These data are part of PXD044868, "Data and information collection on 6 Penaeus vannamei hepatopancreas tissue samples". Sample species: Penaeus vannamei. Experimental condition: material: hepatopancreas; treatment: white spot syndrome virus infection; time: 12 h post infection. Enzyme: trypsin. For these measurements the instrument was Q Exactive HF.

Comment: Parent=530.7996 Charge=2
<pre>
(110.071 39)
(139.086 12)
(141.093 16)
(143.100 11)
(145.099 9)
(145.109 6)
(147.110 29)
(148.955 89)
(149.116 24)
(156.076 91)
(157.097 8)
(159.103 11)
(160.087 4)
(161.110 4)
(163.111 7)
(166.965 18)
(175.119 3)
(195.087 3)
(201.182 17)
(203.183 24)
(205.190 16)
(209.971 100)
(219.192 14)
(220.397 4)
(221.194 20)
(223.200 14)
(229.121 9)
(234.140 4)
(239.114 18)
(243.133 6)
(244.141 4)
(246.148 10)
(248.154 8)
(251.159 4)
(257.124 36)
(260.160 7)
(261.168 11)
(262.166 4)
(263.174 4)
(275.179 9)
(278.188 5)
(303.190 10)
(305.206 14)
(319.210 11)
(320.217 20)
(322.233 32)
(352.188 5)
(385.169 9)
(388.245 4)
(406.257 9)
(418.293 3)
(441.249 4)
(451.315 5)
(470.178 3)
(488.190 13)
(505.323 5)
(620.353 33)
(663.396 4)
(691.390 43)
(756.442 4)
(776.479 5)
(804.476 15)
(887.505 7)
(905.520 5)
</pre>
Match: [iTRAQ8plex]-TVDAITH
How sure: 0.98
Could also be: none close
Modifications: an iTRAQ 8-plex tag on the N-terminus
Chemical formula: C39[13C]7H77N12[15N]O15
Theoretical neutral mass: 1059.5867 Da
Precursor error: -2.0 ppm
Intensity explained: 32%
Taxon: Penaeus vannamei
Observed mass: 1059.585 Da
Specificity: one end was not made by the enzyme
Residues whose order the peaks leave open: none
Labelled peaks: y1 at 156.076, y2 at 257.124, y4 at 441.249, b1 at 406.257, b2 at 505.323, b3 at 620.353, b4 at 691.390, b5 at 804.476, b6 at 905.520, y2-H2O at 239.114, b6-H2O at 887.505, a4 at 663.396, a5 at 776.479, imm(H) at 110.071